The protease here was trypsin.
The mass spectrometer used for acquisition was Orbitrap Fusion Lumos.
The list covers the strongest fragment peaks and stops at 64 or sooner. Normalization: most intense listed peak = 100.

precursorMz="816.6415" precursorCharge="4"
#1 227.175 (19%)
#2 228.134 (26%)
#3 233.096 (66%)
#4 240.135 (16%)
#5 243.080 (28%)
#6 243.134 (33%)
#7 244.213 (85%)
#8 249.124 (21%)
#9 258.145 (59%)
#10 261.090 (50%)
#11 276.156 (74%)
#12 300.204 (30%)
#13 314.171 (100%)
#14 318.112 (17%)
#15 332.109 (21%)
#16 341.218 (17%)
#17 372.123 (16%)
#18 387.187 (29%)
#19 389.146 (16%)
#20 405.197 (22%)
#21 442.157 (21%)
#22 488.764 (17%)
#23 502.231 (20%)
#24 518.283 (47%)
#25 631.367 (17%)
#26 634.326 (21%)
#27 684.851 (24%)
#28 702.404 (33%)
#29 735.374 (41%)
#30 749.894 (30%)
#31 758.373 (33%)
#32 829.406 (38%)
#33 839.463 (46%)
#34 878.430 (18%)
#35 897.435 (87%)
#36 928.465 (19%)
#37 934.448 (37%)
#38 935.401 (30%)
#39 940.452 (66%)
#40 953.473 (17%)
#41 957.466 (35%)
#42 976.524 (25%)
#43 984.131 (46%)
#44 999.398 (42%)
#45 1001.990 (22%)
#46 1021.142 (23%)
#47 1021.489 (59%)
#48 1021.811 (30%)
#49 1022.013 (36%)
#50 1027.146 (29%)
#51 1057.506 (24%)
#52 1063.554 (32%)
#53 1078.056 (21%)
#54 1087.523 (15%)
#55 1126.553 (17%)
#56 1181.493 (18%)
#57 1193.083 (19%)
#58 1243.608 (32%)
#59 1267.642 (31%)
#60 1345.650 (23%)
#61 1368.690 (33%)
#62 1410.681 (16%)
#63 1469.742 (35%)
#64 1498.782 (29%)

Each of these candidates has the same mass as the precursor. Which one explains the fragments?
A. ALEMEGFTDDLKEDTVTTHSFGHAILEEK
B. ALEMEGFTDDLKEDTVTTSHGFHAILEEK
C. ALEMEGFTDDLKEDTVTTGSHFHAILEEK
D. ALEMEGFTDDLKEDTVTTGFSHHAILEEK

D, ALEMEGFTDDLKEDTVTTGFSHHAILEEK.

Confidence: 99%
Explained peaks: 314.171 -> b3+, 897.435 -> y24+++, 276.156 -> y2+, 940.452 -> y25+++, 233.096 -> EM-CO internal, 258.145 -> y2-H2O+, 261.090 -> EM internal, 518.283 -> y4+, 839.463 -> y7+, 984.131 -> y26+++, 735.374 -> y13++, 829.406 -> y22+++, 957.466 -> y17++, 1469.742 -> y13+, 243.134 -> LE internal, 1368.690 -> y12+, 702.404 -> y6+, 1063.554 -> y9+, 1243.608 -> y22++, 1267.642 -> y11+, 387.187 -> y3-H2O+, 1027.146 -> y27+++, 243.080 -> EM-H2O internal, 976.524 -> y8+, 684.851 -> y12++, 1345.650 -> y24++, 405.197 -> y3+, 249.124 -> FT internal, 1078.056 -> y19++, 332.109 -> TDD internal, 634.326 -> y11++, 1193.083 -> y21++, 227.175 -> IL internal, 878.430 -> y23+++, 318.112 -> MEG internal, 488.764 -> y8++, 631.367 -> y5+